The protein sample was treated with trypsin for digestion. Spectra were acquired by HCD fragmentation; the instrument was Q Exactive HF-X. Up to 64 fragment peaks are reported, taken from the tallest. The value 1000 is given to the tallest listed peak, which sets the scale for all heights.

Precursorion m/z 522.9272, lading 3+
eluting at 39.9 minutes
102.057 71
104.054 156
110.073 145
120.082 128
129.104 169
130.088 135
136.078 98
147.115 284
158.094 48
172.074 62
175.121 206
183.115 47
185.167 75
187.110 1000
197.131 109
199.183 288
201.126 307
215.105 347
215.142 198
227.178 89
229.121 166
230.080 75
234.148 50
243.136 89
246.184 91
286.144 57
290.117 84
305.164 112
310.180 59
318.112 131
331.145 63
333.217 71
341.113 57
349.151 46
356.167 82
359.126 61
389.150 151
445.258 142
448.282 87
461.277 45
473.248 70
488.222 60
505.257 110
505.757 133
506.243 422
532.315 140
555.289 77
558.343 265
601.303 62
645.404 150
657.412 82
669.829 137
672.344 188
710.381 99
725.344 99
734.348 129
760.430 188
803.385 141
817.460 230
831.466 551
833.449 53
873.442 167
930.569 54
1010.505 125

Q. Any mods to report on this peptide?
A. No modification to report.

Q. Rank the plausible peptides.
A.
1. VENDVHYFDTTVK (confident)

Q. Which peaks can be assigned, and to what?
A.
102.057,Imm-E
110.073,Imm-H
120.082,Imm-F
129.104,y1-H2O
130.088,y1-NH3
136.078,Imm-Y
147.115,y1
201.126,a2
229.121,b2
246.184,y2
341.113,internal END-H2O
359.126,internal END
448.282,y4
505.757,y8++
555.289,y9++
669.829,y11++
710.381,y6
725.344,y12-H2O++
734.348,y12++
873.442,y7
1010.505,y8
Probably co-isolated: DVADLAQVSK, 2+, precursor 523.29. Ions: b2 215.105, y2 234.148, b3 286.144, y3 333.217, y4 461.277, y5 532.315, y6 645.404, y7 760.430, y8 831.466